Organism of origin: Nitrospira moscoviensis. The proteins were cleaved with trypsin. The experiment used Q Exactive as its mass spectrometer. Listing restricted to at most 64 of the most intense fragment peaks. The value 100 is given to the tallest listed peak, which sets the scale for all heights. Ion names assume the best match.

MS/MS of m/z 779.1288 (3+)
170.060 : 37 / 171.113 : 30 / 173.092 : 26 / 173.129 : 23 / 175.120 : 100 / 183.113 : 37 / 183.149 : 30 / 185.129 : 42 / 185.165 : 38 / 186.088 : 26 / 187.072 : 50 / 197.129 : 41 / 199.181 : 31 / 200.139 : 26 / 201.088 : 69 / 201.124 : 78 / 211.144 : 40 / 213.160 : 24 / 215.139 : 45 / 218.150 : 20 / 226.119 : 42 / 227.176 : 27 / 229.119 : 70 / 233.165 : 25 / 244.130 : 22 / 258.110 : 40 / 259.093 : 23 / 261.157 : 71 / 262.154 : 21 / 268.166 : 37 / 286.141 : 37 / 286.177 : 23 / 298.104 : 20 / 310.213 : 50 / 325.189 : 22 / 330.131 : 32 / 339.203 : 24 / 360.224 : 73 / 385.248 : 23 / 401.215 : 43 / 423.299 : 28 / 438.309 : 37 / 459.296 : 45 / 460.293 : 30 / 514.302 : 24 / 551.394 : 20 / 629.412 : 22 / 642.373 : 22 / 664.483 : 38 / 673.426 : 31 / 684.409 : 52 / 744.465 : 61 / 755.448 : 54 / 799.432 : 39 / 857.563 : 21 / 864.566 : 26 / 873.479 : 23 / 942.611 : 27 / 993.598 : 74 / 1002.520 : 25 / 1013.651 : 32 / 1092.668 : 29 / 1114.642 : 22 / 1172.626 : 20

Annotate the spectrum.
| m/z | ion |
|---|---|
| 261.157 | y2 +NK |
| 360.224 | y3 +V |
| 459.296 | y4 +V |
| 673.426 | y6 +TL |
| 744.465 | y7 +A |
| 1114.642 | y11 |
| 438.309 | b4 |
| 551.394 | b5 +I |
| 664.483 | b6 +I |
| 864.566 | b8 +AE |
| 993.598 | b9 +E |
| 1092.668 | b10 +V |
| 244.130 | y2-NH3 |
| 211.144 | b4-NH3²⁺ |
| 873.479 | b17-H2O²⁺ |
| 258.110 | int GEA |
| 268.166 | int LAT-H2O |
| 286.141 | int VEG |
| 286.177 | int LAT |
| 310.213 | int PLV |
| 330.131 | int AEE |
| 385.248 | int ATLV |
| 423.299 | int PLVI |

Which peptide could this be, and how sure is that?
KPLVIIAEEVEGEALATLVVNK (0.90)

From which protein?
Chaperonin GroEL (groEL, A0A0K2G9S5), residues 244 to 265.

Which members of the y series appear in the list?
y2, y3, y4, y6, y7 and y11.